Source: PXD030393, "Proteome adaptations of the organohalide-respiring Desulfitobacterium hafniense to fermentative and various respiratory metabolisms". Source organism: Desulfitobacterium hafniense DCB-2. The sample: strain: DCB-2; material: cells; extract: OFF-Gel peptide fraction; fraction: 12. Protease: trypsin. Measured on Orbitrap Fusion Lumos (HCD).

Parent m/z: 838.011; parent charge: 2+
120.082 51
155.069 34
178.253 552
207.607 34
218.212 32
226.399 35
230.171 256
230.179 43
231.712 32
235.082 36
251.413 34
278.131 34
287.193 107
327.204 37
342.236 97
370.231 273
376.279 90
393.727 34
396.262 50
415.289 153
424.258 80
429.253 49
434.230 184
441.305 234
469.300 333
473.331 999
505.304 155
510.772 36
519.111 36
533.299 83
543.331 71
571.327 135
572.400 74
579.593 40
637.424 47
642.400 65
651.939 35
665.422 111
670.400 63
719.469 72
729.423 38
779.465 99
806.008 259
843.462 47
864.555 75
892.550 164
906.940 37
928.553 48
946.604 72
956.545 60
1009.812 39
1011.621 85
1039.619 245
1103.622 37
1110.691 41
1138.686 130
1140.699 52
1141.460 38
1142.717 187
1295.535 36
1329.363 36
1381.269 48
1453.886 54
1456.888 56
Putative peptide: (tmt)-GM(ox)VPVGGLFVPK(tmt) (very strong)
PTMs: a TMT 6/10/11-plex tag on the N-terminus, oxidation on M2 and a TMT 6/10/11-plex tag on K12
Molecular formula: C73[13C]8H133N15[15N]2O18S
Theoretical neutral mass: 1673.9944 Da
Intensity explained: 64%
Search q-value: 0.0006
Protein match: Threonine synthase (Dhaf_3053, B8G015)
Location: 22-33
Protein's organism: Desulfitobacterium hafniense
Residues the ladder does not order: P4-V5
Assigned peaks: 120.082 [immonium F], 230.171 [whole tag], 287.193 [b1], 327.204 [int. VGGL], 370.231 [b2-64], 376.279 [y1], 424.258 [int. PVGGL], 434.230 [b2], 469.300 [b3-64], 473.331 [y2], 505.304 [a3], 533.299 [b3], 571.327 [int. PVGGLF], 572.400 [y3], 665.422 [b5-64], 719.469 [y4], 729.423 [b5], 779.465 [b7-64], 806.008 [p-64^2], 843.462 [b7], 892.550 [b8-64], 928.553 [a8], 946.604 [y7], 956.545 [b8], 1039.619 [b9-64], 1103.622 [b9], 1138.686 [b10-64], 1142.717 [y9]